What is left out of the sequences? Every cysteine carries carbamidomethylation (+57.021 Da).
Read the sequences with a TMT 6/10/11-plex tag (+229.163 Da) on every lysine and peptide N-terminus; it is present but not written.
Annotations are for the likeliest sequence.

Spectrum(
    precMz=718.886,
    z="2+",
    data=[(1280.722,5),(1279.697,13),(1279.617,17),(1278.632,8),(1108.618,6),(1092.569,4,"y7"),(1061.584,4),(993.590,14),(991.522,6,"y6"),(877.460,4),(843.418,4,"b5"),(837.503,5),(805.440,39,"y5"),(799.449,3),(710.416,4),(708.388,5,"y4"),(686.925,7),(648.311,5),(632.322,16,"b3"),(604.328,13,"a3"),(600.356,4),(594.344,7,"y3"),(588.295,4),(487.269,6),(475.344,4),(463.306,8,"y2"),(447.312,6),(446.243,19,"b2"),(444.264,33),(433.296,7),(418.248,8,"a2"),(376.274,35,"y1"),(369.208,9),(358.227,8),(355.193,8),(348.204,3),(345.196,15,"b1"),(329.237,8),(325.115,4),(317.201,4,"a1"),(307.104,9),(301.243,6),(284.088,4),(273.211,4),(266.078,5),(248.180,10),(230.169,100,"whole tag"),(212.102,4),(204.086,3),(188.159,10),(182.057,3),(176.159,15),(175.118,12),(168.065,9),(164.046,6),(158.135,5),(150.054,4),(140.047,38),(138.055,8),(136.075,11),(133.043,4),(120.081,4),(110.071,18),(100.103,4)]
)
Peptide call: DTWPNMSK
Certainty: 99%
Other contenders: n/a
Modified residues: only the fixed ones
Source protein: Transcription factor 25 (NEMVEDRAFT_v1g89434, A7RQ07)
Observed mass: 1435.757 Da
Stretches of unproven order: none

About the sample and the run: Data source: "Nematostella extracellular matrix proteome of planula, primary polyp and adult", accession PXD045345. This one is from Nematostella vectensis. Sample details: material: decellularized mesoglea (extracellular matrix). Cleaved with trypsin. Instrument: Q Exactive.